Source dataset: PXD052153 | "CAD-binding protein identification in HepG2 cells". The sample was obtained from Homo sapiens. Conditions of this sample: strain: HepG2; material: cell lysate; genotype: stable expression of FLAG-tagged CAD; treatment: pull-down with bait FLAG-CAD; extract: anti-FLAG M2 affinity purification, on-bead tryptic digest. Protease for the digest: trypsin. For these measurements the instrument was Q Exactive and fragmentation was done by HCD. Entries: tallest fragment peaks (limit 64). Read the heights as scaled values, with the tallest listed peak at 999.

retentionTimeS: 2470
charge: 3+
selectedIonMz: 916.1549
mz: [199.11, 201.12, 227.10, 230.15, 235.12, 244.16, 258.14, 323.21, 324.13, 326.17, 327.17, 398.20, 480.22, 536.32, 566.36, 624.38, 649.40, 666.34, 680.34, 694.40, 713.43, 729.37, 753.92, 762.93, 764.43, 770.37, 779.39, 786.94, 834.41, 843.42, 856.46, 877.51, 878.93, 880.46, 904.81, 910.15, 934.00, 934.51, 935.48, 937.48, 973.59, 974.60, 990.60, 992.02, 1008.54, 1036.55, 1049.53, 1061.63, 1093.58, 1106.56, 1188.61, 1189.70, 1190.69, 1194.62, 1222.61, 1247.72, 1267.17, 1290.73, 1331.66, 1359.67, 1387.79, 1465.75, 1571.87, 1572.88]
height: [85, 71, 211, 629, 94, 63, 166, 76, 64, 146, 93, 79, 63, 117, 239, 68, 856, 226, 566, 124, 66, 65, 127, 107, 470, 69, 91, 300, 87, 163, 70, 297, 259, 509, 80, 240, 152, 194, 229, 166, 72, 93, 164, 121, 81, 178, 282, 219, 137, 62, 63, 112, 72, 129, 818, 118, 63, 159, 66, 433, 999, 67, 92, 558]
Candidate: RPVINAGD(cam)GVGEHPTQALLDIFTIR
Probability correct: 0.25
Lower-ranked matches: (cam)-RPVINAGDGVGEHPTQALLDIFTIR (0.15)
These differ only in where the modification sits.
Peaks accounted for for the first candidate: 536.32 is y4+; 649.40 is y5+; 764.43 is y6+; 877.51 is y7+; 990.60 is y8+; 1061.63 is y9+; 1290.73 is y11+; 1387.79 is y12+; 694.40 is y12++; 762.93 is y13++; 934.00 is y17++; 880.46 is b8+; 937.48 is b9+; 1036.55 is b10+; 1093.58 is b11+; 1222.61 is b12+; 1359.67 is b13+; 680.34 is b13++; 779.39 is b15++; 843.42 is b16++; 878.93 is b17++; 935.48 is b18++; 992.02 is b19++; 1049.53 is b20++; 753.92 is y13-H2O++; 1188.61 is y22-H2O++; 834.41 is b16-H2O++; 1194.62 is a12+; 910.15 is parent-H2O+++; 199.11 is internal PT; 235.12 is internal HP; 324.13 is internal GEH; 327.17 is internal PTQ; 398.20 is internal PTQA; 934.51 is y17++ M+1